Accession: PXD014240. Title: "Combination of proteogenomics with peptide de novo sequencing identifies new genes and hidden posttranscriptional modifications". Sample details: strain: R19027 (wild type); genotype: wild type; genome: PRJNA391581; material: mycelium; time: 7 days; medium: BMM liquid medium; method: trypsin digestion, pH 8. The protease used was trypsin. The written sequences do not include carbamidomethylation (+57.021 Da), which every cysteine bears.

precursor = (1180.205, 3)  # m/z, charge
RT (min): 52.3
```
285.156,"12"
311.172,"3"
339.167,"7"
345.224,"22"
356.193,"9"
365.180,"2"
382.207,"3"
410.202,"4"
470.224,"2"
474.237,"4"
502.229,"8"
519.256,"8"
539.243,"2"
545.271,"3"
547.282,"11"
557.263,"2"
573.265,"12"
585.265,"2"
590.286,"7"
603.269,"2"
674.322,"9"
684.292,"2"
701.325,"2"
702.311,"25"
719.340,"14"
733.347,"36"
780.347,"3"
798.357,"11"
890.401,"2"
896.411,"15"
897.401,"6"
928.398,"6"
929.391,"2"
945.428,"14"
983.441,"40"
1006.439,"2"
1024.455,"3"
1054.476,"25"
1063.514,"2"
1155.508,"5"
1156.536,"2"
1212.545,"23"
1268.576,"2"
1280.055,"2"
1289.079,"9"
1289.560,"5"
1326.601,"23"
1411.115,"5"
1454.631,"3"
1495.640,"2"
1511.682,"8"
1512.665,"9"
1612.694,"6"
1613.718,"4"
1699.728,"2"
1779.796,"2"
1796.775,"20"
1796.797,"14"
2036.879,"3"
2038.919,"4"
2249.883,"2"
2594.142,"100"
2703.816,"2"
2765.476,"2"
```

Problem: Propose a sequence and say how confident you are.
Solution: GNLAYAEPEPPSTSSGPSPSTGQNGTASYGESDLGR, 98%

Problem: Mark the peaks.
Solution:
m/z 285.156: b3
m/z 339.167: b4-17
m/z 345.224: y3
m/z 356.193: b4
m/z 470.224: internal-PPSTS
m/z 502.229: b5-17
m/z 519.256: b5
m/z 547.282: y5
m/z 573.265: b6-17
m/z 585.265: internal-PSTGQN
m/z 590.286: b6
m/z 701.325: b7-18
m/z 702.311: b7-17
m/z 719.340: b7
m/z 733.347: y7
m/z 798.357: y16-17^2+
m/z 890.401: y18-17^2+
m/z 896.411: y8
m/z 928.398: b9-17
m/z 945.428: b9
m/z 983.441: y9
m/z 1024.455: b10-18
m/z 1054.476: y10
m/z 1155.508: y11
m/z 1212.545: y12
m/z 1289.079: y27-17^2+
m/z 1326.601: y13
m/z 1454.631: y14
m/z 1511.682: y15
m/z 1612.694: y16
m/z 1699.728: y17
m/z 1779.796: y18-17
m/z 1796.797: y18
m/z 2594.142: y27